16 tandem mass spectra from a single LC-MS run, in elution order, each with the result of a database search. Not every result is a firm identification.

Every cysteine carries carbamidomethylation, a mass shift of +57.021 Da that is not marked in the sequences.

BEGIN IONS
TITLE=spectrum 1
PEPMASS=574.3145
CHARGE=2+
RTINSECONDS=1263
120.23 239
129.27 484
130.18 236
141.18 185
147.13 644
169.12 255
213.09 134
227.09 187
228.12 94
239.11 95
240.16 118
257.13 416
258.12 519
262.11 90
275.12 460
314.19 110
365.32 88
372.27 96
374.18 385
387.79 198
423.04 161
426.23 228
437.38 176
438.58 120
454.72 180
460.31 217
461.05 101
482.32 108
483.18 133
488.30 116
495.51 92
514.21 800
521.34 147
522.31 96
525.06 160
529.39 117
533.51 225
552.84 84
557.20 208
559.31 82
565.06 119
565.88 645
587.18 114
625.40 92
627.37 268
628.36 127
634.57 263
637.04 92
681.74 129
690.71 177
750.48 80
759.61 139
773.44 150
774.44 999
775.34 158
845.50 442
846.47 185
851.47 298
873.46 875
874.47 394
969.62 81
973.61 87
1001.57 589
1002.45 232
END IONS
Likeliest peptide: unassigned

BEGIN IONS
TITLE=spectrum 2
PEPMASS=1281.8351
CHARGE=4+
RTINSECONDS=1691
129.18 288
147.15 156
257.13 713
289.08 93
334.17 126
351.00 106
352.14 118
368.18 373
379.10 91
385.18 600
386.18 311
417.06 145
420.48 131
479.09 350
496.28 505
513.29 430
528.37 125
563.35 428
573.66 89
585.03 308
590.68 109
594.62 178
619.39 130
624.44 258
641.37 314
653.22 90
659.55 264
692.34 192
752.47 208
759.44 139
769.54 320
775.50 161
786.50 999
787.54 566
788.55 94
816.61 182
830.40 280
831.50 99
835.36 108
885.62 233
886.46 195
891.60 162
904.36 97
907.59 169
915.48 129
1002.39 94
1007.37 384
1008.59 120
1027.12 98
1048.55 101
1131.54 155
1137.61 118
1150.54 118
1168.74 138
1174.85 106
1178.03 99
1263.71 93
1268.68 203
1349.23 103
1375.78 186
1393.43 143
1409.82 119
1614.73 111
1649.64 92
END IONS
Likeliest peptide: unassigned

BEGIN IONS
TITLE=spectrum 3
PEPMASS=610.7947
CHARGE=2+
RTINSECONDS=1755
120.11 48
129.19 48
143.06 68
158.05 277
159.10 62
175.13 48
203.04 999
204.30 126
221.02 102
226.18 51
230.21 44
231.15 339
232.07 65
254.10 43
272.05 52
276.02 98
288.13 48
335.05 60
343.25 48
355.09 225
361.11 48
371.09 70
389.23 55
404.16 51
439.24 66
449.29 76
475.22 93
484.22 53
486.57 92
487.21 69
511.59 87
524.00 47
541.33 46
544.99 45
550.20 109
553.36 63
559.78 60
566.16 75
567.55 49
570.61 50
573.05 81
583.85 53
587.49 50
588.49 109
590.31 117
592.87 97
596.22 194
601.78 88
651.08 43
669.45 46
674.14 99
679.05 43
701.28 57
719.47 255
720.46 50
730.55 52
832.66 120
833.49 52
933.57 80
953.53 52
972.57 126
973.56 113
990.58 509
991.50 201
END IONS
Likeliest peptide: no confident match

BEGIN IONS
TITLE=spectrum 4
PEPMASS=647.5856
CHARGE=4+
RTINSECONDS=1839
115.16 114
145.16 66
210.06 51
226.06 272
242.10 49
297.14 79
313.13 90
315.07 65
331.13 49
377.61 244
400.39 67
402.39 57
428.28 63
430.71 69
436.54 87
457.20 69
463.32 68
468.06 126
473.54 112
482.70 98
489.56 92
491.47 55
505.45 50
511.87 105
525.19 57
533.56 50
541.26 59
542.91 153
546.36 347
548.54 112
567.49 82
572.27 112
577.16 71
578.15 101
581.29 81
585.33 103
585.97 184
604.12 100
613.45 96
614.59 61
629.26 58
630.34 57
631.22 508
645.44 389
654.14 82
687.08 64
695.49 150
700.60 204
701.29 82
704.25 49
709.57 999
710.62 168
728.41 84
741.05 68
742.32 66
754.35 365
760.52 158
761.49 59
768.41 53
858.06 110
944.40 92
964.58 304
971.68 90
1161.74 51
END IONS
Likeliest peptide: no confident match

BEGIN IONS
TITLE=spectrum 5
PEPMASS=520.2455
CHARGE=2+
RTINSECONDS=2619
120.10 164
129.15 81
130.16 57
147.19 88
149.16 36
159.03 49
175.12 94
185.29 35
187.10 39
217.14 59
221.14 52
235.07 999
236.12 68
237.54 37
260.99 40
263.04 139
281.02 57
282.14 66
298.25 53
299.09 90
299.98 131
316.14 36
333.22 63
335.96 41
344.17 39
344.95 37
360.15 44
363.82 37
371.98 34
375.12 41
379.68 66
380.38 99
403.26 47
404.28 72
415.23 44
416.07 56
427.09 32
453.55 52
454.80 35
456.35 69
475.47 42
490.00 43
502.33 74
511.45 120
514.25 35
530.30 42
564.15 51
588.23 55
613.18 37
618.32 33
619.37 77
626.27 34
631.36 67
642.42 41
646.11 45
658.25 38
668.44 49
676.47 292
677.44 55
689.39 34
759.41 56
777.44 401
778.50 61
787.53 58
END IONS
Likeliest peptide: DFTGSQAWK (95%)
Peak identities: imm. F (120.10); y1-H2O (129.15); y1 (147.19); a2 (235.07); b2 (263.04); y2 (333.22); y7-H2O^2+ (380.38); b4-H2O (403.26); y3 (404.28); prec-H2O^2+ (511.45); b6-H2O (618.32); y6 (676.47); y6 13C (677.44); b7-H2O (689.39); y7-H2O (759.41); y7 (777.44); y7 13C (778.50)

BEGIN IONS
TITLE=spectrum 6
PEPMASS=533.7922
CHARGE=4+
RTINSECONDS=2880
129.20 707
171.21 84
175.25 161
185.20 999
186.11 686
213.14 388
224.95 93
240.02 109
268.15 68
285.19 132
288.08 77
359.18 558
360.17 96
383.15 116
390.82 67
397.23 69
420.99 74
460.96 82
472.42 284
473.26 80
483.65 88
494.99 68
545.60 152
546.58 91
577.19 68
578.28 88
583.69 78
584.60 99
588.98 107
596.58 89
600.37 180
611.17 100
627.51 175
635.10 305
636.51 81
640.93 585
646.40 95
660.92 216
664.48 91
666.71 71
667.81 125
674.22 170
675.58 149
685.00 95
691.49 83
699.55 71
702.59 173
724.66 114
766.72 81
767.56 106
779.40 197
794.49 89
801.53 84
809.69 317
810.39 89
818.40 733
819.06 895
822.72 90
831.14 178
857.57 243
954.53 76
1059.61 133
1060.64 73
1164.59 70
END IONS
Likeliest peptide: not identified

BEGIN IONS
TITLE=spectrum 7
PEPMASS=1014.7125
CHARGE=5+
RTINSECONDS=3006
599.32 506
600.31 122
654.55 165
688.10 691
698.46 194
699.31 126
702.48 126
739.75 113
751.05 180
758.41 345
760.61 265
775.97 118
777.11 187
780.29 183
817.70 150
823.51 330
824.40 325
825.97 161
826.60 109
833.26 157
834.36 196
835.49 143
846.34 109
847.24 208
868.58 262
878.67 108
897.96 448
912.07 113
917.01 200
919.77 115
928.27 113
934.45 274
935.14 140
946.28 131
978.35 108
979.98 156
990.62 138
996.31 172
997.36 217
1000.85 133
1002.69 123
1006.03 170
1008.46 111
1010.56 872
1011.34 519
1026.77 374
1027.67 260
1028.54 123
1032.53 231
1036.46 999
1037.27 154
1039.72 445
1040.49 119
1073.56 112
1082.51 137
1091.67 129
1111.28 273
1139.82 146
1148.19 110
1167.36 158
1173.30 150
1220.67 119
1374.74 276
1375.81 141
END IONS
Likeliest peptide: unknown

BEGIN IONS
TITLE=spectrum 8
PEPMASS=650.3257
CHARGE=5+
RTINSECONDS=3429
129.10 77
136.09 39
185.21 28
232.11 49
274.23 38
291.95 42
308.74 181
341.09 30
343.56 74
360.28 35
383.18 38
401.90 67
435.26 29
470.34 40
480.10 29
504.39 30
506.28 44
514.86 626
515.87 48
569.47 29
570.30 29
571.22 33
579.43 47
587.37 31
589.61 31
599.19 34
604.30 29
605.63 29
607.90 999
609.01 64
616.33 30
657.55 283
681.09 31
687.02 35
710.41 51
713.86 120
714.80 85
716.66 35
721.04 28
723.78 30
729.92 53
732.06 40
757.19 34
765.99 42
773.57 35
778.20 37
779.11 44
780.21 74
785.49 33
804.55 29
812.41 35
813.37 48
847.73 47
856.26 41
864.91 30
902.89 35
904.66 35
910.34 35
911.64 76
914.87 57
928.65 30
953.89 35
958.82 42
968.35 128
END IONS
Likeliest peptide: not identified

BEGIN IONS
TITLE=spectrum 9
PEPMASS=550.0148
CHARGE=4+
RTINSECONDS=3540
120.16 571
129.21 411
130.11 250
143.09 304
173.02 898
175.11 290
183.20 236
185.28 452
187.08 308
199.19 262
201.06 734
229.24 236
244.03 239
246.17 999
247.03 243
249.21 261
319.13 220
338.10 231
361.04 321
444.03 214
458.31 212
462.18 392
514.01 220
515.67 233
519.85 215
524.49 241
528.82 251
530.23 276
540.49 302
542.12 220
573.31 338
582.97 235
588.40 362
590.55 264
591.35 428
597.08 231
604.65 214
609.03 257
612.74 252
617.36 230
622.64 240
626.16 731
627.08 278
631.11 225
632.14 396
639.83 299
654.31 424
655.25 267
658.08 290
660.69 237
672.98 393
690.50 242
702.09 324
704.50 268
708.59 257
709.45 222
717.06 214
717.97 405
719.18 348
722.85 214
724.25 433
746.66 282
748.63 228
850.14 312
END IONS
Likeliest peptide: AELMDRWKDVYAQETDAR (99%)
Peak identities: a2 (173.02); y1 (175.11); b2 (201.06); y2 (246.17); y3 (361.04); y4 (462.18); b5-H2O (542.12); b9^2+ (573.31); y5 (591.35); b11^2+ (704.50)

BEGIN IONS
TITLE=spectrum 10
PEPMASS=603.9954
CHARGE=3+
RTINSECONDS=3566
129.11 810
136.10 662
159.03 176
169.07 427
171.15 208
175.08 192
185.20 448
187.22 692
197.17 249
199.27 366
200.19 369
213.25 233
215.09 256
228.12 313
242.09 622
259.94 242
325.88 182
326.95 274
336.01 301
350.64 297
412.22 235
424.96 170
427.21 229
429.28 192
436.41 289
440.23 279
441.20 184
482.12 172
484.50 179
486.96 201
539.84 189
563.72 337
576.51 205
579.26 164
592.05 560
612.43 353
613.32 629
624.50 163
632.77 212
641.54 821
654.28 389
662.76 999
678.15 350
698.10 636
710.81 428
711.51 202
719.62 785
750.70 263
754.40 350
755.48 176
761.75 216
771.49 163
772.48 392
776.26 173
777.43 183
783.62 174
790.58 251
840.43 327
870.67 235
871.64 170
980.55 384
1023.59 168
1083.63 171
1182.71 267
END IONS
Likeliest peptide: none found

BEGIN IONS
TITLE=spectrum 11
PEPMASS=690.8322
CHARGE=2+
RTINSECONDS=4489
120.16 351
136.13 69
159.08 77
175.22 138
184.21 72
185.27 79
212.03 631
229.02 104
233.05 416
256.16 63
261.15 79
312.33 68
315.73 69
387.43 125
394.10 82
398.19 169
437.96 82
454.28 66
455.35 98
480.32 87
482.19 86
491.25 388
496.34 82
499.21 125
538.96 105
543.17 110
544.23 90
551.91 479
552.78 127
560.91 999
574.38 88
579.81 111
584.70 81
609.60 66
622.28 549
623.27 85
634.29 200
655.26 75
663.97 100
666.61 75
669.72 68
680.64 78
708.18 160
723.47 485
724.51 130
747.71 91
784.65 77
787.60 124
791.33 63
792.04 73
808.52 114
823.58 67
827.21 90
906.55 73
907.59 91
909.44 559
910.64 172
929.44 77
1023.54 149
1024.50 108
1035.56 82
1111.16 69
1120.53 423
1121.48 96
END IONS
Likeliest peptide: LFPNWTMGGAMR (99%)
Peak identities: imm. F (120.16); imm. W (159.08); y1 (175.22); b2 (261.15); b4-H2O (454.28); b4-NH3 or y8^2+ (455.35); y5 (491.25); y10-H2O^2+ (551.91); y10^2+ (560.91); y6 (622.28); y6 13C (623.27); y11^2+ (634.29); y7 (723.47); y7 13C (724.51); y8 (909.44); y8 13C (910.64); b8-H2O (929.44); y9 (1023.54); y9 13C (1024.50); y10 (1120.53); y10 13C (1121.48)

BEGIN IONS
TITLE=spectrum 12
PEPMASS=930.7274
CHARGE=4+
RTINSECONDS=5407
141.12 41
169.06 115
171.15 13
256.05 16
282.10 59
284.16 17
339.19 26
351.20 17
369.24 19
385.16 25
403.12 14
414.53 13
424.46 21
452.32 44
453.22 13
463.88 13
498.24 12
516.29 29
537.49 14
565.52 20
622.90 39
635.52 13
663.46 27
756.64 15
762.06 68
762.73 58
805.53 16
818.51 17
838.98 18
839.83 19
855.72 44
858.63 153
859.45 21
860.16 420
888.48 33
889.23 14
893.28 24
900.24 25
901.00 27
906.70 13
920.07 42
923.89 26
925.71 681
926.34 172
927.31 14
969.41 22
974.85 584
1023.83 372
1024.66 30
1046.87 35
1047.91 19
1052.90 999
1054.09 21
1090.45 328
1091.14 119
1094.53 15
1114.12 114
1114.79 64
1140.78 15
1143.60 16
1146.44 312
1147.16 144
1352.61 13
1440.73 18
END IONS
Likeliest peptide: LGIPAISFFPYTEPSLRDPTGSEALNRENLVCR (95%)
Peak identities: b5 (452.32); b5 13C (453.22); y10^2+ (622.90); y20^3+ (762.06); y15^2+ or b16-H2O^2+ (858.63); y23^3+ (893.28); y24^3+ (925.71); prec-H2O^4+ (926.34); y25^3+ (974.85); y26^3+ (1023.83); y27^3+ (1052.90); y28^3+ (1090.45); y29^3+ (1114.12); y30^3+ (1146.44)

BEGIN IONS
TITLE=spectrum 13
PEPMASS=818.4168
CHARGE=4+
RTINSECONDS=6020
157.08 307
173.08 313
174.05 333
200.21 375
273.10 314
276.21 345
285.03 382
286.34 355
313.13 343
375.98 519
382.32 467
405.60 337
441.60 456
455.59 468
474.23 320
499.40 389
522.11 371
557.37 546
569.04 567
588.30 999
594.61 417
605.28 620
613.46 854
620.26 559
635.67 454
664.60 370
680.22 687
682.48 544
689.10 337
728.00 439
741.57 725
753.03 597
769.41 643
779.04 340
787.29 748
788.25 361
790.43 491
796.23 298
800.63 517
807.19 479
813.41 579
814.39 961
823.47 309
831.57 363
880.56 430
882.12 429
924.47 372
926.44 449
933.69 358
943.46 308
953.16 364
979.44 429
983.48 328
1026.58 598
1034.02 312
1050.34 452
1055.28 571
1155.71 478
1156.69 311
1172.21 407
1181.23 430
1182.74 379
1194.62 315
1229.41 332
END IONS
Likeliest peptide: unidentified

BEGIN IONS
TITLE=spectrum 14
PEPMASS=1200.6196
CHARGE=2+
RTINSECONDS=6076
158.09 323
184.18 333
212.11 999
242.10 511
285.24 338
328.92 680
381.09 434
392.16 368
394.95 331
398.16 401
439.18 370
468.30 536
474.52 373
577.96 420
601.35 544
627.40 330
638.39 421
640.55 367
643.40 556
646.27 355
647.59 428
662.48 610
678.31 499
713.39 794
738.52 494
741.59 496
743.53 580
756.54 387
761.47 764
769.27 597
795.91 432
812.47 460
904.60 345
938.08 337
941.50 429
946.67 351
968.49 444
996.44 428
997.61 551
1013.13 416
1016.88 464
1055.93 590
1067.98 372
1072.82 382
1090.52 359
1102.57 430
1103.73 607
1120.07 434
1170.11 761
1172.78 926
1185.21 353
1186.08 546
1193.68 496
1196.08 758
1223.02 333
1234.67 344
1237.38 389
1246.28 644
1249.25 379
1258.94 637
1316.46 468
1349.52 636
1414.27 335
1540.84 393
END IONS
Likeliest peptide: TFEVGQVVQAGQAVMVLAQDGPR (45%); alternatively anything else (55%)
Peak identities: y6 (643.40); b6 (662.48); b7-H2O (743.53); y7 (756.54); b7 (761.47); y15 (1540.84)

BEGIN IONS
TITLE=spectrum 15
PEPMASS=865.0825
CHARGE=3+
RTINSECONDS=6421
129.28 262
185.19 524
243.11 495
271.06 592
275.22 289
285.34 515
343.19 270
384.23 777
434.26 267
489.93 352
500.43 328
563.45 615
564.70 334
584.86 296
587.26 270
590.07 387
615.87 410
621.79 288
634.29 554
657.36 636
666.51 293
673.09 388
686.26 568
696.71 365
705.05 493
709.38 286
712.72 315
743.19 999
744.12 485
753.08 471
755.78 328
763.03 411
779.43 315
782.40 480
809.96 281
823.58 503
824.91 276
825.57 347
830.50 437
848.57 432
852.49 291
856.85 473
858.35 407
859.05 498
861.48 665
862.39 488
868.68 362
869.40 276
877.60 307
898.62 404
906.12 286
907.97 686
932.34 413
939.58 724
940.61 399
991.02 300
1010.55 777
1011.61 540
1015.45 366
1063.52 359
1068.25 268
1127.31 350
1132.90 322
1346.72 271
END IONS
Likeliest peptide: not identified

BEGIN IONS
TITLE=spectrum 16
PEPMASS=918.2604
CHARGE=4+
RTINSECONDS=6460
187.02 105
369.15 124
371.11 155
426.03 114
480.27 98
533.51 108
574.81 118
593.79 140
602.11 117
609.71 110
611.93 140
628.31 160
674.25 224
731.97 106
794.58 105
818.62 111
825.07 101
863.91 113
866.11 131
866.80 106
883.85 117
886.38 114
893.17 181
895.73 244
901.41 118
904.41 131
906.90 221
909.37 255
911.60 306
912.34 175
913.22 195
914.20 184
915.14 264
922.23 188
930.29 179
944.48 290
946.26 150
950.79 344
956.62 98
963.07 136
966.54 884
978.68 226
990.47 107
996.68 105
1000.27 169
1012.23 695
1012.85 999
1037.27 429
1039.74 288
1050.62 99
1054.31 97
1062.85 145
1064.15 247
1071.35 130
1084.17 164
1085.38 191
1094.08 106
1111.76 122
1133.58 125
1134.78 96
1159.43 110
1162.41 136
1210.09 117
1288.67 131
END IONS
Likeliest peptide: not identified

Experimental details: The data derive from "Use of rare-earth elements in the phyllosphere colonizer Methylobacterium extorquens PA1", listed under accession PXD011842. The material is from Methylorubrum extorquens PA1. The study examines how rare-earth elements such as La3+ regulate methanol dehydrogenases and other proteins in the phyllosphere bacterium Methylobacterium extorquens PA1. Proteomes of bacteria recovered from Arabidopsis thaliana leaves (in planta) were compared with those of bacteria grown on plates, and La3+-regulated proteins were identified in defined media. Sample details: strain: PA1; material: bacterial cells. Digestion enzyme: trypsin. The peptide ions were fragmented by HCD; the mass spectrometer was Orbitrap Fusion. Low-resolution MS/MS; allow 0.5 m/z on fragment masses.